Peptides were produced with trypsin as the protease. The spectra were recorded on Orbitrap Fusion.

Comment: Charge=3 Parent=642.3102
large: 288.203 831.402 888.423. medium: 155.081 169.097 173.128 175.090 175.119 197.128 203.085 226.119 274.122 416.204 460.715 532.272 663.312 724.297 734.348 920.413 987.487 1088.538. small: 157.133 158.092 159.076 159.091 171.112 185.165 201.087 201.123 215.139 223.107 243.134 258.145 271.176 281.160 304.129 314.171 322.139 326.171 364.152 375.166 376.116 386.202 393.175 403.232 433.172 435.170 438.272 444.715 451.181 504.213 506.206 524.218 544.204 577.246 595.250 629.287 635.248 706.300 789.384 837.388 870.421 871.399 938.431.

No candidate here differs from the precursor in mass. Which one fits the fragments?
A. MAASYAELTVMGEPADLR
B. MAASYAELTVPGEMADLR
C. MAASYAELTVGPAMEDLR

MAASYAELTVGPAMEDLR, candidate C. Matching b and y ions: 14 for A, 15 for B and 19 for C.

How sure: almost certain
Interpreted peaks:
155.081,int. GP
158.092,y1-NH3+
159.076,int. AS
169.097,int. PA
173.128,int. TV-CO
175.090,a2+
175.119,y1+
197.128,int. LT-H2O
201.087,int. AE
201.123,int. TV
203.085,b2+
215.139,int. LT
226.119,int. GPA
243.134,int. EL
258.145,int. TVG
271.176,y2-NH3+
274.122,b3+
288.203,y2+
304.129,int. ASY-H2O
314.171,int. AEL
322.139,int. ASY
364.152,int. YAE
376.116,int. MED
386.202,y3-NH3+
393.175,int. AASY
403.232,y3+
416.204,y7++
444.715,y8++
451.181,int. SYAE
506.206,b5-H2O+
524.218,b5+
532.272,y4+
544.204,int. PAMED
577.246,b6-H2O+
595.250,b6+
663.312,y5+
724.297,b7+
734.348,y6+
831.402,y7+
837.388,b8+
870.421,y8-H2O+
871.399,y8-NH3+
888.423,y8+
920.413,b9-H2O+
938.431,b9+
987.487,y9+
1088.538,y10+